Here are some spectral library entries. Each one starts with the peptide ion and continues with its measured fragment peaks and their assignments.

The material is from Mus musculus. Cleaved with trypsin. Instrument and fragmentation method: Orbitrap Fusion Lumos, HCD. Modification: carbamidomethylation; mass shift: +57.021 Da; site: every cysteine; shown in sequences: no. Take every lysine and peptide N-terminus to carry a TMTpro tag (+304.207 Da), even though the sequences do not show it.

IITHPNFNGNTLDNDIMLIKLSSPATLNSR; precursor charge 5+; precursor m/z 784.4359
110.071 36 imm. H
120.081 16 imm. F
159.092 17
212.103 23 int PN
230.171 20
242.187 17
245.132 22 int IM
305.215 19 whole tag
323.225 51
345.105 19 int DND
418.299 53 b1
451.321 28
490.797 25 b6^2+
531.384 41 b2
531.816 30
575.334 27
614.422 20 b3-18
618.848 79
632.432 62 b3
649.865 19 b9^2+
657.670 16
675.390 100
706.885 46 b10^2+
739.439 96 y11^2+
741.496 27 a4
748.404 41 b11-18^2+
757.410 52 b11^2+
769.491 67 b4
795.980 53 y12^2+
813.952 16 b12^2+
852.523 22 y13^2+
871.466 30 b13^2+
918.043 25 y14^2+
977.488 39 b15-17^2+
986.000 94 b15^2+
1042.542 20 b16^2+
1062.626 54
1149.658 23
1236.690 44
1349.773 30
Conf.: 99%

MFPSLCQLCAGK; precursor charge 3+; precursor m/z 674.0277
101.071 13 imm. Q
110.071 35
120.081 41 imm. F
159.092 11
175.119 10
178.065 14
178.265 13
230.171 26
289.097 40 int CQ
305.215 26 whole tag
323.225 51
360.686 29
388.287 11
417.227 9
420.243 11
431.745 11
436.256 39 b1
440.284 14
451.320 47 y1
483.268 11
508.342 100 y2
525.954 14
548.374 12
579.380 65 y3
583.325 89 b2
604.826 18
620.359 10
719.426 14
720.365 11
739.411 65 y4
743.397 11
749.399 43 b4-18
767.409 65 b4
802.424 17
852.496 28 y5
862.483 14 b5-18
880.493 55 b5
1040.525 15 b6
1168.584 9 b7
1169.586 11 b7 isotope
Conf.: 99%